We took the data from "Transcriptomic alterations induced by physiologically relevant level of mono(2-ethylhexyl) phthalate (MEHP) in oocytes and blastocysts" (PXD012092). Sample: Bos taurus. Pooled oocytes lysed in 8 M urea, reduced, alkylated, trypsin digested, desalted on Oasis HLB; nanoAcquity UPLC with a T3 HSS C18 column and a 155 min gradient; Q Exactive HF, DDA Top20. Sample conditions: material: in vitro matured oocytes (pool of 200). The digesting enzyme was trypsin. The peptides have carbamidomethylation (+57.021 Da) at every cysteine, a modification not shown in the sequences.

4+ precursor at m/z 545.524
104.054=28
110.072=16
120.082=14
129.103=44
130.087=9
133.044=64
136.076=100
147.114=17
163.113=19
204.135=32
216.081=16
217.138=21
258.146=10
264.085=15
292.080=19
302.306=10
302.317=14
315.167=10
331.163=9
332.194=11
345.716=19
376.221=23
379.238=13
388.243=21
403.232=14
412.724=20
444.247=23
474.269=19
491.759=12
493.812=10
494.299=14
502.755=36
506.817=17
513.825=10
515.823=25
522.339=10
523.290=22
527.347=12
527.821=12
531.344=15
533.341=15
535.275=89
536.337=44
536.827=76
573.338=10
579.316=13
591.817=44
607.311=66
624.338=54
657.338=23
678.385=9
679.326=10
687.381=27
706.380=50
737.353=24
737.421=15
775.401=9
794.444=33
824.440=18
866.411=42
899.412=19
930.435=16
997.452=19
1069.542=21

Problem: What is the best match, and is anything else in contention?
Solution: KSDIYVCMISSAHNVAAQGK
Reliability: 99%

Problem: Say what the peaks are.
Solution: 147.11 -> y1+ | 204.14 -> y2+ | 332.19 -> y3+ | 403.23 -> y4+ | 474.27 -> y5+ | 573.34 -> y6+ | 687.38 -> y7+ | 824.44 -> y8+ | 412.72 -> y8++ | 491.76 -> y10++ | 1069.54 -> y11+ | 535.28 -> y11++ | 591.82 -> y12++ | 657.34 -> y13++ | 737.35 -> y14++ | 331.16 -> b3+ | 444.25 -> b4+ | 607.31 -> b5+ | 706.38 -> b6+ | 866.41 -> b7+ | 997.45 -> b8+ | 129.10 -> y1-H2O+ | 130.09 -> y1-NH3+ | 315.17 -> y3-NH3+ | 579.32 -> a5+ | 678.39 -> a6+ | 264.09 -> internal-CM-CO | 292.08 -> internal-CM | 104.05 -> immonium M | 110.07 -> immonium H | 133.04 -> immonium C(cam) | 136.08 -> immonium Y

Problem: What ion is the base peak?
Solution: What appears at m/z 136.076 is immonium Y, namely the immonium ion of tyrosine.

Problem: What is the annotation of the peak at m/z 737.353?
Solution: The peak at m/z 737.353 is y14++: the last 14 residues (CMISSAHNVAAQGK), charge 2+.

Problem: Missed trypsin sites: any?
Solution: Missed sites: 1, after K1.